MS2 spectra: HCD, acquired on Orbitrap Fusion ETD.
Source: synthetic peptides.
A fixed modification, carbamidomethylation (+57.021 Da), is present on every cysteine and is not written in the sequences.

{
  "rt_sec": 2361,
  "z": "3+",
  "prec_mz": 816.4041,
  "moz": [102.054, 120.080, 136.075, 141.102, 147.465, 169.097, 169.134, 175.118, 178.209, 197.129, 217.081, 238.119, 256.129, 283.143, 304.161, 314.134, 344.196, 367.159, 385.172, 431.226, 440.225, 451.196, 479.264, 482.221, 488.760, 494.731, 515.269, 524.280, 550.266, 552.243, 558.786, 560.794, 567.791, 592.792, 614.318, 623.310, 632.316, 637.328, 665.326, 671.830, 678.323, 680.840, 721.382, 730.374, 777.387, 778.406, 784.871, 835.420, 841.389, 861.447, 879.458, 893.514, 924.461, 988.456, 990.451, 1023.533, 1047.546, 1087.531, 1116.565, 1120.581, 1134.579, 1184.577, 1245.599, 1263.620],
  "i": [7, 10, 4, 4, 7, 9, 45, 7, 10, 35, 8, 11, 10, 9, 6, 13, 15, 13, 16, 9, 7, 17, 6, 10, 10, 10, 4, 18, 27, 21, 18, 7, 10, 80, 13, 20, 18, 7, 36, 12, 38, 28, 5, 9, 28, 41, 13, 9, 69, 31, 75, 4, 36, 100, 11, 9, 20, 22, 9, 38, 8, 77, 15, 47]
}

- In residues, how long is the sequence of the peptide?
  21 residues.

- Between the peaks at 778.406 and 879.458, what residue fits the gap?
  Here the gap is 101.052, a match for threonine (T) with its residue mass of 101.048.

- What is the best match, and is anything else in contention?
  1. PSETHILTPASEPVFYQVM[Oxidation]ER 0.99

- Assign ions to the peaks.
  102.054: immonium E
120.080: immonium F
136.075: immonium Y
141.102: int. PA-CO
169.097: int. PA
169.134: int. PV-CO
175.118: y1
197.129: int. PV
217.081: int. SE
238.119: int. PAS-H2O
256.129: int. PAS
304.161: y2
314.134: b3
344.196: int. PVF
385.172: int. PASE
431.226: b8-H2O++
440.225: b8++
451.196: y3
482.221: int. PASEP
488.760: b9++
494.731: y7++
515.269: b10-H2O++
524.280: b10++
550.266: y4
552.243: b5
558.786: b11-H2O++
560.794: y9-CH4SO++
567.791: b11++
592.792: y9++
614.318: y5-CH4SO
623.310: b12-H2O++
632.316: b12++
637.328: a6
665.326: b6
671.830: b13-H2O++
678.323: y5
680.840: b13++
730.374: b14++
777.387: y6-CH4SO
778.406: b7
784.871: y13++
841.389: y6
861.447: b8-H2O
879.458: b8
924.461: y7-CH4SO
988.456: y7
1023.533: y8-CH4SO
1047.546: b10
1087.531: y8
1116.565: b11-H2O
1120.581: y9-CH4SO
1134.579: b11
1184.577: y9
1245.599: b12-H2O
1263.620: b12

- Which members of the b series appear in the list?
  b3, b5, b6, b7, b8, b9, b10, b11, b12, b13 and b14.

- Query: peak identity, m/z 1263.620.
  For m/z 1263.620, the assignment is b12: the first 12 residues (PSETHILTPASE), charge 1+.